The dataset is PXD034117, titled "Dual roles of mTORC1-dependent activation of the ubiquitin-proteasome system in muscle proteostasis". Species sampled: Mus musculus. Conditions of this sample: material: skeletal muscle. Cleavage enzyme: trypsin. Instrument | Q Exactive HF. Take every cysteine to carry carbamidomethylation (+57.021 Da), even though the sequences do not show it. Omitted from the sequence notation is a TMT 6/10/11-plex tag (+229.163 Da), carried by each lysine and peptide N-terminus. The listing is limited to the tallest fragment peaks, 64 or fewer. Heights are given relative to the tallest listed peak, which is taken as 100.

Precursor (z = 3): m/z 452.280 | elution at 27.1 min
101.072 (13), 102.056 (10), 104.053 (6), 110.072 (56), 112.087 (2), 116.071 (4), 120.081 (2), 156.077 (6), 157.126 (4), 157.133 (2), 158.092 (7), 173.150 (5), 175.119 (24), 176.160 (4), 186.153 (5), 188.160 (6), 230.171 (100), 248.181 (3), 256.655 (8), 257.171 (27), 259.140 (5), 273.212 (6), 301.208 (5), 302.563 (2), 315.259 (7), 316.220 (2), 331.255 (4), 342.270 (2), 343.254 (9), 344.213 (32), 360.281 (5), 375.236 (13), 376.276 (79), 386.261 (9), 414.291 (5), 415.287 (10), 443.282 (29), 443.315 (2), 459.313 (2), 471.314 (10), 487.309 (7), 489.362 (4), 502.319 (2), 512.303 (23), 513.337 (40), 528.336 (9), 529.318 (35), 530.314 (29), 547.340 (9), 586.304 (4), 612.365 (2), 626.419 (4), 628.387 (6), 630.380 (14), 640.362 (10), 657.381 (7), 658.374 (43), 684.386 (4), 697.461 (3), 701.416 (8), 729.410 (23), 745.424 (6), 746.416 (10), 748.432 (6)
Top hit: NVSQAIHK
Assignment confidence: near certain, 99%
Elemental formula: C54[13C]8H105N15[15N]2O16 | Theoretical neutral mass: 1353.8134 Da | Explained intensity: 65% | Backbone bonds with an ion: 7 of 7 | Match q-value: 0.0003 | Observed mass: 1353.818 Da | Order not shown by the fragments: none
Fragment ions:
* 101.07 = imm Q
* 110.07 = imm H
* 230.17 = tag ion
* 257.17 = y2++
* 316.22 = a1+
* 344.21 = b1+
* 376.28 = y1+
* 415.29 = a2+
* 443.28 = b2+
* 502.32 = a3+
* 512.30 = b3-H2O+
* 513.34 = y2+
* 530.31 = b3+
* 626.42 = y3+
* 630.38 = a4+
* 640.36 = b4-H2O+
* 658.37 = b4+
* 697.46 = y4+
* 701.42 = a5+
* 729.41 = b5+